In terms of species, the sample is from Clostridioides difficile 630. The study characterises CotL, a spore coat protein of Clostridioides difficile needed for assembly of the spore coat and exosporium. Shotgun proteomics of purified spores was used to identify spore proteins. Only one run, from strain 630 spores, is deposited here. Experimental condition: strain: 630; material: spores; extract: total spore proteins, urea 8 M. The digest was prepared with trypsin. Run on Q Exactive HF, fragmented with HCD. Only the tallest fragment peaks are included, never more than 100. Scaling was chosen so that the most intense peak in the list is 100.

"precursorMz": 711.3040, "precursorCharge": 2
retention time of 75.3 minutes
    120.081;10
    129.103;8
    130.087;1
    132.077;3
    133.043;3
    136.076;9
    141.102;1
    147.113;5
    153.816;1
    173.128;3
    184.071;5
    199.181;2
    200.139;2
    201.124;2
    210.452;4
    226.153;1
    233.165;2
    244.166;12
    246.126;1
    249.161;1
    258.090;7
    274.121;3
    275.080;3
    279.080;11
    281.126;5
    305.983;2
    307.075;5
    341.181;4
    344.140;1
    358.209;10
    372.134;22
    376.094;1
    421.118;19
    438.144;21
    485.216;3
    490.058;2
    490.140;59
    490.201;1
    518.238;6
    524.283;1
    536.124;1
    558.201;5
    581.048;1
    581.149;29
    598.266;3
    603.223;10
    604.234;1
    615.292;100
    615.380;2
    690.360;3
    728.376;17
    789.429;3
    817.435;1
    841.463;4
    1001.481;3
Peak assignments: y1+ = 147.11; y2+ = 244.17; y3+ = 358.21; y4+ = 518.24; y5+ = 615.29; y6+ = 728.38; y7+ = 841.46; b2+ = 307.08; b3+ = 421.12; b4+ = 581.15; y1-H2O+ = 129.10; y1-NH3+ = 130.09; y2-H2O+ = 226.15; y3-NH3+ = 341.18; y5-NH3+ = 598.27; a2+ = 279.08; int(C[Carbamidomethyl]L-CO) = 246.13; int(PC[Carbamidomethyl]) = 258.09; int(C[Carbamidomethyl]L) = 274.12; int(NC[Carbamidomethyl]) = 275.08; int(PC[Carbamidomethyl]N) = 372.13; int(YNC[Carbamidomethyl]) = 438.14; int(IPC[Carbamidomethyl]N) = 485.22; imm C(cam) = 133.04; imm Y = 136.08
What it could be:
#1 C[Pyro-carbamidomethyl]YNC[Carbamidomethyl]LIPC[Carbamidomethyl]NPK - 0.75
#2 none of these - 0.25
Neutral mass: 1420.593 Da